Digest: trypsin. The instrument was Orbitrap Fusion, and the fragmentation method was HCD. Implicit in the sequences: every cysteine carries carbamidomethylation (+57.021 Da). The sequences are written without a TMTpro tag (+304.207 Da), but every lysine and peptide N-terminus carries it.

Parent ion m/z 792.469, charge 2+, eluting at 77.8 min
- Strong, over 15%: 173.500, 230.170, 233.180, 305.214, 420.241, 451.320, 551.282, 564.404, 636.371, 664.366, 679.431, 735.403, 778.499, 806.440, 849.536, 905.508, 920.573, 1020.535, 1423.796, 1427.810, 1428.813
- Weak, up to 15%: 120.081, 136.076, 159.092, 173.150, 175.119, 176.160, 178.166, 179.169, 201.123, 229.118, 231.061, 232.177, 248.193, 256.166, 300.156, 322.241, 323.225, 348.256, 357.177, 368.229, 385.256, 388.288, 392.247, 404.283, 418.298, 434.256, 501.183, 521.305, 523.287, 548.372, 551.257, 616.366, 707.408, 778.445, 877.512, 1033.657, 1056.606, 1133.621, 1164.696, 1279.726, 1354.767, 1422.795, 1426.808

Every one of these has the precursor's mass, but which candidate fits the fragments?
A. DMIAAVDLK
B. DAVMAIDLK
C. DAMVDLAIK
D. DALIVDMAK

DMIAAVDLK, listed as A. Matched b and y ions stand at 16 for A, 8 for B, 6 for C and 5 for D.

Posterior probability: 0.99
Fragment annotation: 201.123 internal DL-CO, 229.118 internal DL, 256.166 internal IAA, 305.214 cleaved tag, 357.177 internal AAVD, 392.247 a1, 420.241 b1, 451.320 y1, 523.287 a2, 551.282 b2, 564.404 y2, 636.371 a3, 664.366 b3, 679.431 y3, 707.408 a4, 735.403 b4, 778.445 a5, 778.499 y4, 806.440 b5, 849.536 y5, 877.512 a6, 905.508 b6, 920.573 y6, 1020.535 b7, 1033.657 y7, 1133.621 b8, 1164.696 y8